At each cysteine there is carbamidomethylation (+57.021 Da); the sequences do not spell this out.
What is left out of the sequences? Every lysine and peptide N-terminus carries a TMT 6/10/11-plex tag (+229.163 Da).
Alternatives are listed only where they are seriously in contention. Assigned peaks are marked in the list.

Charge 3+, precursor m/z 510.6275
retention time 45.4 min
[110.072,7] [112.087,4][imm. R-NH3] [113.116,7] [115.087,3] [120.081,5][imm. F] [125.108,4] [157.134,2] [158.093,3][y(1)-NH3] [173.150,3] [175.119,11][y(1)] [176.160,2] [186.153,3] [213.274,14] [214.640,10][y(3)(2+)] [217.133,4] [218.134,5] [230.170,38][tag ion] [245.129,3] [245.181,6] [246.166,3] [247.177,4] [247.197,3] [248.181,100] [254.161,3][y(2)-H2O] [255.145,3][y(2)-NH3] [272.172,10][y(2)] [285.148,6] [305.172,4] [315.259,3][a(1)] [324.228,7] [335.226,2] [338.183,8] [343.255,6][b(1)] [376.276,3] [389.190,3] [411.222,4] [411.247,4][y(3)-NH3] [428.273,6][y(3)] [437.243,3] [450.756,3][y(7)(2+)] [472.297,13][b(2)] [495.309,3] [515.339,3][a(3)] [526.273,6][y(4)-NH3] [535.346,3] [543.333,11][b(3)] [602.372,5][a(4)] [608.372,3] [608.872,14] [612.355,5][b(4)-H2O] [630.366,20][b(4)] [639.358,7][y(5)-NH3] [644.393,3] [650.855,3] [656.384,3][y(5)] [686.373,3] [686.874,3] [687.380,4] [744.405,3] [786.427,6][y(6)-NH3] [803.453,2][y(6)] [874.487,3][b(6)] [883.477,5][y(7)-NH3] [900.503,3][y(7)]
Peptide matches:
1) LEASPFLDRPR (almost certain)
Modified residues: only the fixed ones
Elemental formula: C66[13C]4H113N18[15N]O19
Calculated mass: 1528.8565 Da
Error: +2.7 ppm
Explained intensity: 44%
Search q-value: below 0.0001
Protein match: 3-dehydroquinate synthase (aroB, Q5N3D4)
Species: Synechococcus sp.
Observed mass: 1528.861 Da
Order taken from the database: L7-D8

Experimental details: The sample originates from Synechococcus elongatus PCC 7942 = FACHB-805. Conditions of this sample: strain: PCC 7942; method: TMT labelling, nanoLC-MS/MS Q Exactive HF-X, HCD DDA; mixed conditions: uninduced, 2 h induced, 4 h induced degron system (3 replicates each). Digestion of the proteins employed trypsin.